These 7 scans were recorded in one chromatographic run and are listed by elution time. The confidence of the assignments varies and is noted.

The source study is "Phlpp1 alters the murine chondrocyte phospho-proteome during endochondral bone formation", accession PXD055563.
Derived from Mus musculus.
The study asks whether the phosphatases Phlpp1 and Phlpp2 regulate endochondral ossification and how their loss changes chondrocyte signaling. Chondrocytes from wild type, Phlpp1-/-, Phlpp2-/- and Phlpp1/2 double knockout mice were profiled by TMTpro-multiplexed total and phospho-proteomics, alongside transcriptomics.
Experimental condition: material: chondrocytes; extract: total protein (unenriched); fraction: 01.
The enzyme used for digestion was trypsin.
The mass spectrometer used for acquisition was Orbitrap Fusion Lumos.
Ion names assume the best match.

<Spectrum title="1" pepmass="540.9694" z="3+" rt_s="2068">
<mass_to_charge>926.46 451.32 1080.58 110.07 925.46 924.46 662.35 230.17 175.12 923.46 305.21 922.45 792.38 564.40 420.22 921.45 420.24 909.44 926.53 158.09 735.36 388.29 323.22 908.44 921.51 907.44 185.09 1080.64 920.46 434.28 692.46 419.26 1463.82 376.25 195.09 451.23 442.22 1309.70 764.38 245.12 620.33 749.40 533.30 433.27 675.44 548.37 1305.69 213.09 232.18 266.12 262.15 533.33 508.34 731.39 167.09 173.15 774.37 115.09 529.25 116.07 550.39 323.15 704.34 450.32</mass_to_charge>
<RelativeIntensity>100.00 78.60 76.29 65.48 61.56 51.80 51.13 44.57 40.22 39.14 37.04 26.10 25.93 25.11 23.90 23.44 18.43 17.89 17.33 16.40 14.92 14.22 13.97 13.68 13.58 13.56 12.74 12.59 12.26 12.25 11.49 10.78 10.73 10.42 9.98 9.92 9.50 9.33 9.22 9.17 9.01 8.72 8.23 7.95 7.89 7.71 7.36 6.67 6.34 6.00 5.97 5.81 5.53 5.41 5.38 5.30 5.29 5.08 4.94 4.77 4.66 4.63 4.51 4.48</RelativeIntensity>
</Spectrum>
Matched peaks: 110.07 H immonium, 305.21 tag ion, 323.15 int GHQ, 419.26 b1, 451.32 y1, 529.25 b7 2+, 533.30 b2, 564.40 y2, 620.33 b3, 675.44 y3-NH3, 692.46 y3, 735.36 b4, 764.38 a5, 774.37 b5-H2O, 792.38 b5
Sequence: [TMTpro]-NNSN[Deamidated]GHQLK[TMTpro]
Confidence: 99%

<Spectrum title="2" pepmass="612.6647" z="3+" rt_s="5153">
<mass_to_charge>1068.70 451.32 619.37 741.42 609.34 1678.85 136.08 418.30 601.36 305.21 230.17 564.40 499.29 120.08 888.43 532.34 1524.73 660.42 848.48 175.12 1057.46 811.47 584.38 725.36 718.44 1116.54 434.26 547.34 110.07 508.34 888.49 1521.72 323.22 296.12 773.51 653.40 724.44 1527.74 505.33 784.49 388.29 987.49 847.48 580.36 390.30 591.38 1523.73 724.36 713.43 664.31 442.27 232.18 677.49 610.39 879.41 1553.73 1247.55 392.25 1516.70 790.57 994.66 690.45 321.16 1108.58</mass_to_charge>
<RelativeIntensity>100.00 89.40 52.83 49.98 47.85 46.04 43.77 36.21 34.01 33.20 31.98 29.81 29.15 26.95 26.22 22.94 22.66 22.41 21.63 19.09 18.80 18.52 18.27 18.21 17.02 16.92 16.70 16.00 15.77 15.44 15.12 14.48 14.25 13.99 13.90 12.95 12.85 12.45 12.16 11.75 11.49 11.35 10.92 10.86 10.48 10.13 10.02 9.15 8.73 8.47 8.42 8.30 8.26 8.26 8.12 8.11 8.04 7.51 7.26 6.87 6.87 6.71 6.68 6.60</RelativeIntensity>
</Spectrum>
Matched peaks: 136.08 Y immonium, 175.12 y1, 305.21 tag ion, 321.16 y2-NH3, 390.30 a1, 418.30 b1, 532.34 b2, 591.38 a3, 601.36 b3-H2O, 609.34 y5, 619.37 b3, 690.45 a4, 718.44 b4, 724.36 y6, 725.36 y6 iso1, 847.48 b5, 848.48 b5 iso1
Sequence: [TMTpro]-INSVEVYDGTLYR picked at isotope +3
Confidence: 99%

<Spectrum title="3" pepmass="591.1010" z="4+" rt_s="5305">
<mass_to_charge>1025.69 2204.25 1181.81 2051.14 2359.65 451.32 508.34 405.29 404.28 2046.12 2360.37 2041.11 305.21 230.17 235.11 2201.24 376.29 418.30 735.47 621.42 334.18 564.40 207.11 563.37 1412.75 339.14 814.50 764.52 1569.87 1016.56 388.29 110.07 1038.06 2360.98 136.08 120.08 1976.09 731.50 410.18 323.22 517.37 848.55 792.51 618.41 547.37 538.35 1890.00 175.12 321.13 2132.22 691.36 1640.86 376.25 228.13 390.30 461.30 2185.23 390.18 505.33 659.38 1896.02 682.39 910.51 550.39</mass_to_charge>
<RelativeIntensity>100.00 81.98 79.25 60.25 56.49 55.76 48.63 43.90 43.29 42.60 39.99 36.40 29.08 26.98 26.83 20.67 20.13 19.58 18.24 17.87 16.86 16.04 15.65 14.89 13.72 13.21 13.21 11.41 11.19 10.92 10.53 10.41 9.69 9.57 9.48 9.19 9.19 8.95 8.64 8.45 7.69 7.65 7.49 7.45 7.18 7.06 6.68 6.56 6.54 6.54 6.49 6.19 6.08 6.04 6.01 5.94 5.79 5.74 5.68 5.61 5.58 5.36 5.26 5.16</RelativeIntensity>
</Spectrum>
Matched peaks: 305.21 tag ion, 376.25 b1, 451.32 y1, 547.37 y2-NH3, 564.40 y2, 691.36 b4, 792.51 y4, 1569.87 b9
Sequence: [TMTpro]-AEGEIK[TMTpro]VPDVELK[TMTpro] with a sodium ion in place of a proton (+21.982 Da); the site is not settled
Confidence: 40%

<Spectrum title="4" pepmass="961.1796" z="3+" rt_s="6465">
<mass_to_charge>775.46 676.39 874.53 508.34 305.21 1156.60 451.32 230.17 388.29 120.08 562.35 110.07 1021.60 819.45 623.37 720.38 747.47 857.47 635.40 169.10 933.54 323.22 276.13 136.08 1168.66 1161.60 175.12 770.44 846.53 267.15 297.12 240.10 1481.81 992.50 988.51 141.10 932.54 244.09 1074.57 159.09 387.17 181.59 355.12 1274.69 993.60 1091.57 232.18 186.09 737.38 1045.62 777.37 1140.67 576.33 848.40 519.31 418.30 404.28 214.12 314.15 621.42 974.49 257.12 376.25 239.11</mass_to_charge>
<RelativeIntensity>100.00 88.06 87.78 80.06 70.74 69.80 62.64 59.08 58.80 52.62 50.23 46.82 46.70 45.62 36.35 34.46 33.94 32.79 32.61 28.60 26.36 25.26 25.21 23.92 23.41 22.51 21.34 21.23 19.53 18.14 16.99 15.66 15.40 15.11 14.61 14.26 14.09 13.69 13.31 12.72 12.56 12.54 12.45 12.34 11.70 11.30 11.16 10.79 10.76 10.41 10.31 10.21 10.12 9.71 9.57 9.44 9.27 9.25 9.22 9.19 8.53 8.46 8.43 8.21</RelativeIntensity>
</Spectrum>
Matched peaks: 120.08 F immonium, 141.10 int PA-CO, 169.10 int PA, 186.09 int QG, 214.12 int NV, 244.09 int EN, 257.12 int QQ, 276.13 int FQ, 305.21 tag ion, 314.15 int QQG, 451.32 y1, 508.34 y2, 562.35 b2, 576.33 b7-NH3 2+, 623.37 y3, 676.39 b3, 747.47 a4, 770.44 y4, 775.46 b4, 846.53 a5, 857.47 y5, 874.53 b5, 988.51 y6, 993.60 a6, 1021.60 b6, 1140.67 a7, 1156.60 y8, 1168.66 b7, 1481.81 b10
Sequence: K[TMTpro]ENVVFFQQGMLPAMSFDGK[TMTpro]
Confidence: 99%

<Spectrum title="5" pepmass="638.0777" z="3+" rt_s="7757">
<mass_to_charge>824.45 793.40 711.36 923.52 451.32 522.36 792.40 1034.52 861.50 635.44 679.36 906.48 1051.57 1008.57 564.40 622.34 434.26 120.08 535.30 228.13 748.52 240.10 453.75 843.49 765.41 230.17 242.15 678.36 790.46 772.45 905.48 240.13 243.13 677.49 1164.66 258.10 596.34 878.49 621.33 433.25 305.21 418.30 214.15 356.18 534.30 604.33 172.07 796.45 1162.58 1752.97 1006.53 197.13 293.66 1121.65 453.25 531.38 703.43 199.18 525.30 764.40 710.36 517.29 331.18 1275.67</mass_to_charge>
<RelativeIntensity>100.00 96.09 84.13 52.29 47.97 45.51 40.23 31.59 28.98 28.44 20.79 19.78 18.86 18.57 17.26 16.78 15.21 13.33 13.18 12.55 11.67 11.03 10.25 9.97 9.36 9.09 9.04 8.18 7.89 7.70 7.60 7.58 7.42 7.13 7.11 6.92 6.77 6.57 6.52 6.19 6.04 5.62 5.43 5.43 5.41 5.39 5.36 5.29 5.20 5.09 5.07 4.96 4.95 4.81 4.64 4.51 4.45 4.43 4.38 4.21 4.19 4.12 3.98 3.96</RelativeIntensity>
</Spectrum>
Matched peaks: 120.08 F immonium, 305.21 tag ion, 418.30 b1, 451.32 y1, 531.38 b2, 564.40 y2, 677.49 y3, 703.43 b4, 772.45 b5-H2O, 790.46 b5, 843.49 b6-H2O, 861.50 b6, 1008.57 b7, 1121.65 b8
Sequence: [TMTpro]-IIGDSAFLLILK[TMTpro] picked at isotope +1
Confidence: 99%

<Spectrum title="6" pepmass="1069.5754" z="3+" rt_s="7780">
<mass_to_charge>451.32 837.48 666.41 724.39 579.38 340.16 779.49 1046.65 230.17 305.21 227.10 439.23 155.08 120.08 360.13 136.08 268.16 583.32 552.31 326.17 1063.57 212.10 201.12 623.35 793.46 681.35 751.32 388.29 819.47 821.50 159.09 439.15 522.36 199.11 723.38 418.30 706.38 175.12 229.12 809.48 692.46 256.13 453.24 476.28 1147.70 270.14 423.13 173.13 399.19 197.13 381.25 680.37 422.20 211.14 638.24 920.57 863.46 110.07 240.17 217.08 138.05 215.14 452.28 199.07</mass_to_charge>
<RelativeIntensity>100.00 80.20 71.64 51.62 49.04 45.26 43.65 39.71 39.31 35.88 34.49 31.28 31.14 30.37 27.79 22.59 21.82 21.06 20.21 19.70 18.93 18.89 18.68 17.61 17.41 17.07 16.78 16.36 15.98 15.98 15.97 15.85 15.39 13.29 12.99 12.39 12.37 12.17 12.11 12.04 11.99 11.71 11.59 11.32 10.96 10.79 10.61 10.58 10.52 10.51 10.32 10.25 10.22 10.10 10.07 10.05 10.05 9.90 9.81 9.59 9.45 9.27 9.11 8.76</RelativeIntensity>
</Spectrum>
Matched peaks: 120.08 F immonium, 256.13 int TPG, 268.16 int PGI, 305.21 tag ion, 340.16 int PNQ, 360.13 int C[Carbamidomethyl]AQ, 381.25 y5-H2O 2+, 439.15 b3, 439.23 int PNQV, 451.32 y1, 453.24 int QLPN, 522.36 y2, 552.31 int PNQVL, 579.38 y3, 638.24 b5, 666.41 y4, 681.35 int PNQVLE, 751.32 b6, 779.49 y5, 1046.65 y8, 1063.57 precursor-H2O 3+, 1147.70 y9
Sequence: FMC[Carbamidomethyl]AQLPNQVLESISIIDTPGILSGAK[TMTpro]
Confidence: 90%

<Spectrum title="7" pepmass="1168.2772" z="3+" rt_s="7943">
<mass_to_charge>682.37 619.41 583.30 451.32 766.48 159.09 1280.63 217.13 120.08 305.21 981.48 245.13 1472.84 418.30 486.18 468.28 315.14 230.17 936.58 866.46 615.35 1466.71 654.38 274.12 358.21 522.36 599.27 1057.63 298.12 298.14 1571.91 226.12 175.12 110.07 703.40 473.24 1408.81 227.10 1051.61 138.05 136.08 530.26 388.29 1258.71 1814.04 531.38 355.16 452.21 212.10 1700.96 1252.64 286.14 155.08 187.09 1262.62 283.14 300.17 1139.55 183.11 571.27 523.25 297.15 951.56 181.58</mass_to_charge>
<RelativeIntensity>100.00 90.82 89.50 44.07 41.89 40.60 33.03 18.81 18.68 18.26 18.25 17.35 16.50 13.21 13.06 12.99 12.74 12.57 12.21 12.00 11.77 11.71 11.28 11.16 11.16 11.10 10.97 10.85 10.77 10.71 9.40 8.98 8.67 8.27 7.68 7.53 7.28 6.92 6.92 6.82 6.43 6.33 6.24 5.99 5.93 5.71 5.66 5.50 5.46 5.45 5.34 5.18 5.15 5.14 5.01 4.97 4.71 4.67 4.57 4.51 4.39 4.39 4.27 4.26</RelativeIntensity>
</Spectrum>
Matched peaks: 120.08 F immonium, 136.08 Y immonium, 159.09 W immonium, 217.13 int PF-CO, 226.12 int QP, 245.13 int PF, 274.12 int SW, 286.14 int LDG, 300.17 int LW, 305.21 tag ion, 315.14 int WQ, 358.21 int PFL, 451.32 y1, 468.28 b1, 473.24 int PFLD, 486.18 int PSN[Deamidated]GE, 522.36 y2, 530.26 int PFLDG, 583.30 b2, 599.27 int PSN[Deamidated]GEL, 619.41 y3, 654.38 a3, 682.37 b3, 766.48 y4, 866.46 b5, 936.58 y6, 981.48 b6, 1051.61 y7, 1252.64 a9, 1262.62 b9-H2O, 1280.63 b9, 1408.81 y10, 1466.71 b10
Sequence: [TMTpro]-YDVPSN[Deamidated]GELWQVSWQPFLDGIFPAK[TMTpro]
Confidence: 99%